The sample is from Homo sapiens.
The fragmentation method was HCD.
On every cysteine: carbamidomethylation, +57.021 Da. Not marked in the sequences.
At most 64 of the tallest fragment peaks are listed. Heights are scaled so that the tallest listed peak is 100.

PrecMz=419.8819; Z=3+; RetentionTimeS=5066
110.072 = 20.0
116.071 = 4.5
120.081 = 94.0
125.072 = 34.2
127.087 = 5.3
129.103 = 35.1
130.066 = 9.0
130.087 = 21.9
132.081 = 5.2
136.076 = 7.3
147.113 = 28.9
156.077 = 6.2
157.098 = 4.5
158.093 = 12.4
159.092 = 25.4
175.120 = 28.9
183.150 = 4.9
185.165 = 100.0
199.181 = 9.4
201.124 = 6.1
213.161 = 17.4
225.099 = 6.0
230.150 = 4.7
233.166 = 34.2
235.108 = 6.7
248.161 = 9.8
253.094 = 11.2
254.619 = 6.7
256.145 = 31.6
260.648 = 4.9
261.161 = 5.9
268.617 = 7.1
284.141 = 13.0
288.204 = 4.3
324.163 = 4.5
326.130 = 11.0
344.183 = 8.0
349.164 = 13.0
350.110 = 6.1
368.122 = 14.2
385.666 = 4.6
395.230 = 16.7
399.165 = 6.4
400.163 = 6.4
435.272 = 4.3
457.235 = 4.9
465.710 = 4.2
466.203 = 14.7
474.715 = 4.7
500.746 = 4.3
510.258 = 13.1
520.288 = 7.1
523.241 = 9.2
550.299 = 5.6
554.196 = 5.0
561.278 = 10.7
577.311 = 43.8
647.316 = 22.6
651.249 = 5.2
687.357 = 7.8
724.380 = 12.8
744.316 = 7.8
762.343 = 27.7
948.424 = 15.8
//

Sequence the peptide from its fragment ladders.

From precursor m/z 419.8819 and charge 3+, the neutral mass comes to 1256.624 Da.

y series, read from the C-terminus, starting from water plus a proton (19.018):
y1 147.113: +128.095 = K
y2 248.161: +101.048 = T
y3 395.230: +147.069 = F
y4 510.258: +115.028 = D
y5 647.316: +137.058 = H
y6 762.343: +115.027 = possibly D
y7 948.424: +186.081 = W
The gap from the last y ion to the whole peptide (MH+) is 309.21, which corresponds to an unread stretch

Result: [309.21 Da]W[115.027 Da]HDFTK, incomplete where a mass is shown.

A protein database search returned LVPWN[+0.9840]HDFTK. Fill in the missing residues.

LVP weighs 309.205, for the gap of 309.21.
N[+0.9840] weighs 115.027, for the gap of 115.027.
Total: 1256.619 Da calculated, 1256.624 Da from the precursor.

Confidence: high
Marked peaks: imm. H = 110.072; y2-NH3++ = 116.071; imm. F = 120.081; y1-H2O = 129.103; y1-NH3 = 130.087; y1 = 147.113; imm. W = 159.092; a2 = 185.165; b2 = 213.161; int(N[+0.9840]H-CO) = 225.099; y2-H2O = 230.150; y2 = 248.161; int(N[+0.9840]H) = 253.094; int(PW-CO) = 256.145; int(PW) = 284.141; y5++ = 324.163; y8+++ = 349.164; int(N[+0.9840]HD) = 368.122; y3 = 395.230; int(PWN[+0.9840]) = 399.165; int(HDF) = 400.163; y7-H2O++ = 465.710; y7-NH3++ = 466.203; y7++ = 474.715; y4 = 510.258; y8++ = 523.241; y5 = 647.316; y6 = 762.343; y7 = 948.424